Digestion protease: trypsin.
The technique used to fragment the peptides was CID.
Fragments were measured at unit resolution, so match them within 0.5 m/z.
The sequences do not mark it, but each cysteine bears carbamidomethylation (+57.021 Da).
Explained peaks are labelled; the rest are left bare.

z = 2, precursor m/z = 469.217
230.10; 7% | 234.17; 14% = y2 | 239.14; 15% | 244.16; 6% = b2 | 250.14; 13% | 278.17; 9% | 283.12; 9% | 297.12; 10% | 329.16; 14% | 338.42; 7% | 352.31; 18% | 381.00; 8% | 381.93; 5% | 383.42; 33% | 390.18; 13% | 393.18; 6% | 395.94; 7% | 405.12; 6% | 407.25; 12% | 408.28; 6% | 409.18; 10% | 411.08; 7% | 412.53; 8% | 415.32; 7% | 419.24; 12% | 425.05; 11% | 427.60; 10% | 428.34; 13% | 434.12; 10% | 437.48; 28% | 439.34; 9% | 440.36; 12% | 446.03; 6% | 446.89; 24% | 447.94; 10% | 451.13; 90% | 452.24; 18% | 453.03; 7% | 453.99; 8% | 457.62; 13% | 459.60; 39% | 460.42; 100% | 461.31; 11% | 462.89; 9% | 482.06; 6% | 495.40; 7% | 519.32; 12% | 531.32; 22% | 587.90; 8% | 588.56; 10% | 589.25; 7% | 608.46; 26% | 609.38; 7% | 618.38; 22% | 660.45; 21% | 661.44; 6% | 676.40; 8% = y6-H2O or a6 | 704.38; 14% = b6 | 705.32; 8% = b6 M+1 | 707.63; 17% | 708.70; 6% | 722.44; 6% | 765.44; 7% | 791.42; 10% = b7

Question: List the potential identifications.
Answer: {"QDFSPESK": "very likely, 95%"}

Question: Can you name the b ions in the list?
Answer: b2, b6 and b7.

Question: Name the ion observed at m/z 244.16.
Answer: Ion: b2. m/z: 244.16. Corresponds to the first 2 residues (QD), charge 1+.

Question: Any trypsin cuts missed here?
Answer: No.

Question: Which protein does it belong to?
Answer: HTH-type transcriptional regulator Xre (xre, P23789), residues 84 to 91.